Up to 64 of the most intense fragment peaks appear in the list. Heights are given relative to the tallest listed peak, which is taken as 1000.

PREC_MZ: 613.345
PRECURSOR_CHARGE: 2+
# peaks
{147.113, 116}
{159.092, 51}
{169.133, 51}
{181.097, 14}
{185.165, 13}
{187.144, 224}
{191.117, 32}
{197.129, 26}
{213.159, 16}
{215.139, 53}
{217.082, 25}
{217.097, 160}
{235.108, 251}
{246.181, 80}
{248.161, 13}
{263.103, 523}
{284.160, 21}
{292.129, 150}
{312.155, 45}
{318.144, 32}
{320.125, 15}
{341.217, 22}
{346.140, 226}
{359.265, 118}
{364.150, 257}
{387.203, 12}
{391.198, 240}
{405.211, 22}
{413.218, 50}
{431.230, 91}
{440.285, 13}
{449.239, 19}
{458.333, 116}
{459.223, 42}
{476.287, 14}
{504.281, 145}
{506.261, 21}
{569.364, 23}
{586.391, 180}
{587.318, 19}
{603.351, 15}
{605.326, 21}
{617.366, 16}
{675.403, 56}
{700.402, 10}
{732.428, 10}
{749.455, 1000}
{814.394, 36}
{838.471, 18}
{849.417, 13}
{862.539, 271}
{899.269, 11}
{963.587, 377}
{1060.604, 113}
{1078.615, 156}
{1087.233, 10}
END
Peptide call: FDTIYQVLVK (prob. 99%)
Chemical formula: C59H92N12O16 | Calculated monoisotopic mass: 1224.6754 Da | Matched intensity: 85% | Bonds covered: 9 of 9 | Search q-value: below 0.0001 | Protein: E3 ubiquitin/ISG15 ligase TRIM25 (Trim25, Q61510) | Position in protein: 273-282 | Species: Mus musculus | Order taken from the database: none
Fragment matches: {"147.11": "y1", "185.17": "VL-CO internal", "187.14": "TI-CO internal", "197.13": "TI-H2O internal", "213.16": "VL internal", "215.14": "TI internal", "217.08": "DT internal", "235.11": "a2", "246.18": "y2", "263.10": "b2", "292.13": "YQ internal", "341.22": "QVL internal", "346.14": "b3-H2O", "359.27": "y3", "364.15": "b3", "391.20": "YQV internal", "405.21": "IYQ internal", "440.29": "QVLV internal", "458.33": "y4", "459.22": "b4-H2O", "504.28": "IYQV internal", "506.26": "TIYQ internal", "569.36": "y5-NH3", "586.39": "y5", "732.43": "y6-NH3", "749.46": "y6", "849.42": "b7-H2O", "862.54": "y7", "963.59": "y8", "1060.60": "y9-H2O", "1078.62": "y9"}

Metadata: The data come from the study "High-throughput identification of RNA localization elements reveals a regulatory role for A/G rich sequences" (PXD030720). The analysed material came from Mus musculus. Sample conditions: material: RNA pull-down eluate from differentiated neuronal cell lysate; extract: desthiobiotinylated RNA affinity purification. Enzyme: trypsin. The instrument used was Q Exactive HF. These are deconvoluted peaks, so an ion of higher charge, the precursor included, can appear at its 1+ m/z.